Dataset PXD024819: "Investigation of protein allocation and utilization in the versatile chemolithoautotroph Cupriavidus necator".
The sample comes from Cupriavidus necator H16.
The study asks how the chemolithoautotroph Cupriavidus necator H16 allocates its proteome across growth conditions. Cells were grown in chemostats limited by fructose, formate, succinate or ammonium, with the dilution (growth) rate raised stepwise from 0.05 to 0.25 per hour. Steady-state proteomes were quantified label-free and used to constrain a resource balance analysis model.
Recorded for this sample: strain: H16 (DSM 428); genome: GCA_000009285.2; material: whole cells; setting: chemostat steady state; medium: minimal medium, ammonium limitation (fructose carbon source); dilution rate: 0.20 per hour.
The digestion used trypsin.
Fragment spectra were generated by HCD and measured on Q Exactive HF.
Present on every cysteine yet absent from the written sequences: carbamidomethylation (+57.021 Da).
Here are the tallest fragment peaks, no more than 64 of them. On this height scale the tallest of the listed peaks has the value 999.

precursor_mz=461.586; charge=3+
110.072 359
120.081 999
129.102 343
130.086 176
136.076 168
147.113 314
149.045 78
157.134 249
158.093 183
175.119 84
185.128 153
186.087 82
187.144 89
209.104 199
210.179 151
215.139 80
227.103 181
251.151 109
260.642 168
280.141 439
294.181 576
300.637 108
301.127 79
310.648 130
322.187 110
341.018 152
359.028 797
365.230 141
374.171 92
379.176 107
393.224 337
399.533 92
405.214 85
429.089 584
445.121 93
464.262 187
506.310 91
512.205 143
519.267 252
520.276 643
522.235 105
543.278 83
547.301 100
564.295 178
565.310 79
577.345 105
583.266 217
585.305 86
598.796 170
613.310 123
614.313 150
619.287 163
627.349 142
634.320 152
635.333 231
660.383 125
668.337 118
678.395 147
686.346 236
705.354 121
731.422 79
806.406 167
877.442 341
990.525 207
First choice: IAAHLATANPEFK
Chance of being right: 0.99
PTMs: none; Explained intensity: 61%; Cleavages seen: 11 of 12; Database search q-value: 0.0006; Source protein: ATP synthase gamma chain (atpG, Q0K5M6); Location: 52-64; Species: Cupriavidus necator; Observed mass: 1381.736 Da; Peptide ends: one end was not made by the enzyme; Order not shown by the fragments: P10-E11
Annotated peaks:
110.072 359 Imm-H
120.081 999 Imm-F
129.102 343 y1-18
130.086 176 y1-17
136.076 168 unknown
147.113 314 y1
149.045 78 unknown
157.134 249 a2
158.093 183 int. AN-28
175.119 84 unknown
185.128 153 b2
186.087 82 int. AN
187.144 89 unknown
209.104 199 int. AH
210.179 151 unknown
215.139 80 unknown
227.103 181 int. PE
251.151 109 int. HL
260.642 168 y4^2
280.141 439 int. AAH
294.181 576 y2
300.637 108 unknown
301.127 79 unknown
310.648 130 unknown
322.187 110 int. AHL
341.018 152 unknown
359.028 797 unknown
365.230 141 a4
374.171 92 int. PEF
379.176 107 unknown
393.224 337 b4
399.533 92 unknown
405.214 85 y3-18
429.089 584 unknown
445.121 93 unknown
464.262 187 unknown
506.310 91 b5
512.205 143 unknown
519.267 252 unknown
520.276 643 y4
522.235 105 unknown
543.278 83 unknown
547.301 100 unknown
564.295 178 y10^2
565.310 79 unknown
577.345 105 b6
583.266 217 unknown
585.305 86 unknown
598.796 170 unknown
613.310 123 unknown
614.313 150 unknown
619.287 163 unknown
627.349 142 unknown
634.320 152 y5
635.333 231 y12^2
660.383 125 b7-18
668.337 118 unknown
678.395 147 b7
686.346 236 unknown
705.354 121 y6
731.422 79 b8-18
806.406 167 y7
877.442 341 y8
990.525 207 y9